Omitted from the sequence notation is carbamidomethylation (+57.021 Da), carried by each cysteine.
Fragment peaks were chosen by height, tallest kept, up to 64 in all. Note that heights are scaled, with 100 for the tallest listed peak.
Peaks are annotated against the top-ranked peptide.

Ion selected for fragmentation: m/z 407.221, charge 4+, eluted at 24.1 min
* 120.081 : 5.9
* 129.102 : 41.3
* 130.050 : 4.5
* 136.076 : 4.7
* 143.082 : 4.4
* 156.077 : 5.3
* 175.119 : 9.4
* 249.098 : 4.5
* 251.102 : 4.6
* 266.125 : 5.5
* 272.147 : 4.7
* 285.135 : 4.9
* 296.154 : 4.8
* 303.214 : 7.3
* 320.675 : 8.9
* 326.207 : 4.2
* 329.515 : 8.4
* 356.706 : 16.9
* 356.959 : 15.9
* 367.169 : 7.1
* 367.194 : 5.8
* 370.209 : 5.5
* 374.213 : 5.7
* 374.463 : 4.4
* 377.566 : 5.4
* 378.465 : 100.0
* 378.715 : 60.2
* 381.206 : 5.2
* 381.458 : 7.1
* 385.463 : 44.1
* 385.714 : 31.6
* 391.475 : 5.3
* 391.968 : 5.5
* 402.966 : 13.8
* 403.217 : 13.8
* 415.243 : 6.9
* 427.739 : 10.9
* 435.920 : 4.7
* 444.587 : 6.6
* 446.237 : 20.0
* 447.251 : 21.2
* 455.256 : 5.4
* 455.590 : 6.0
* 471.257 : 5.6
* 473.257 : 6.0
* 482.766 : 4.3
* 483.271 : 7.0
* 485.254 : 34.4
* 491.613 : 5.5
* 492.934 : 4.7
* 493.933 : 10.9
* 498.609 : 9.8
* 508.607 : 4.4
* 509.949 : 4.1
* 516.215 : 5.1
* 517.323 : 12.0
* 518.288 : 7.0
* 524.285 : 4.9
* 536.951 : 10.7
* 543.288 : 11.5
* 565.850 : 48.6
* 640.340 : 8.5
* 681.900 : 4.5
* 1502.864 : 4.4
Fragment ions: y13 4+ 378.465 | y13 4+ 13C 378.715 | b8-NH3 2+ 485.254 | y8 2+ 447.251 | y4 446.237 | precursor-NH3 4+ 13C 403.217 | precursor-NH3 4+ 402.966 | y5 543.288 | y6 2+ 320.675 | y6 640.340 | b8 3+ 329.515 | y10 2+ 518.288 | b6 2+ 367.194 | b4 2+ 296.154 | y5 2+ 272.147 | imm(Y) 136.076 | a2 251.102 | y9 2+ 482.766
Sequence: DYRRAAPRPPPSRS
Confidence: 0.90
Lower-ranked matches: none found
Chemical formula: C69H112N26O20 | Monoisotopic mass: 1624.8546 Da | Bonds covered: 7 of 13 | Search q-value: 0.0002 | Taxon: Trichoplusia ni | Measured neutral mass: 1624.855 Da | Residues whose order the peaks leave open: Y2-R4, P7-R8, P11-S14

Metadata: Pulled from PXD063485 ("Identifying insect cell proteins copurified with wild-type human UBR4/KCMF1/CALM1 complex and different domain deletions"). This sample is of Trichoplusia ni origin. Experimental condition: strain: High Five cells; material: purified recombinant human UBR4/KCMF1/CALM1 complex with copurified insect proteins; extract: HisTrap affinity and size-exclusion purification. Protein digestion was performed with Asp-N. Note that the data were acquired on Orbitrap Exploris 480 with HCD fragmentation.